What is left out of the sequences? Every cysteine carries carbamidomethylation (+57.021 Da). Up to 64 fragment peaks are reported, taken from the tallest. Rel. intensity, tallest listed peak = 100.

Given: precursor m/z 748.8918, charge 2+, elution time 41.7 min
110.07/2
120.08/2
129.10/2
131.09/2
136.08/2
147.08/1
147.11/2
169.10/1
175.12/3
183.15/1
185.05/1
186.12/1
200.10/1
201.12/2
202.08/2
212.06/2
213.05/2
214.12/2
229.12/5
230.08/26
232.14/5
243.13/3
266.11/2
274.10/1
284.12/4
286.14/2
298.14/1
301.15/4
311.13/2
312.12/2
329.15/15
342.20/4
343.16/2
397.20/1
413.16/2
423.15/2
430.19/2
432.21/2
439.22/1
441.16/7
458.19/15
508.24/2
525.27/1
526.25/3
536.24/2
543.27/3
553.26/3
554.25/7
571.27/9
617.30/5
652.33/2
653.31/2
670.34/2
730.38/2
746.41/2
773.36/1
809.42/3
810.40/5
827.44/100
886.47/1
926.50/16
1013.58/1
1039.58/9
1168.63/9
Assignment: DNVELVPIGQAEGR - 99%
Formula: C63H105N19O23 | Mass error: +4.0 ppm | Bonds covered: 10 of 13 | Order taken from the database: D1-N2, G9-Q10, A11-E12
Fragment matches: y1 = 175.12 | y2 = 232.14 | y4 = 432.21 | y6 = 617.30 | y7 = 730.38 | y8 = 827.44 | y9 = 926.50 | y10 = 1039.58 | y11 = 1168.63 | b2 = 230.08 | b3 = 329.15 | b4 = 458.19 | b5 = 571.27 | b6 = 670.34 | y8-H2O = 809.42 | y8-NH3 = 810.40 | b2-H2O = 212.06 | b2-NH3 = 213.05 | b3-H2O = 311.13 | b3-NH3 = 312.12 | b4-NH3 = 441.16 | b5-H2O = 553.26 | b5-NH3 = 554.25 | b6-H2O = 652.33 | b6-NH3 = 653.31 | a2 = 202.08 | a3 = 301.15 | a4 = 430.19 | a5 = 543.27 | int NV-CO = 186.12 | int QA = 200.10 | int VE-CO = 201.12 | int NV = 214.12 | int VE = 229.12 | int EL = 243.13 | int VEL = 342.20 | int NVE = 343.16

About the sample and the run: Proteins were subjected to digestion with trypsin. Instrument: Q Exactive (fragmentation by HCD).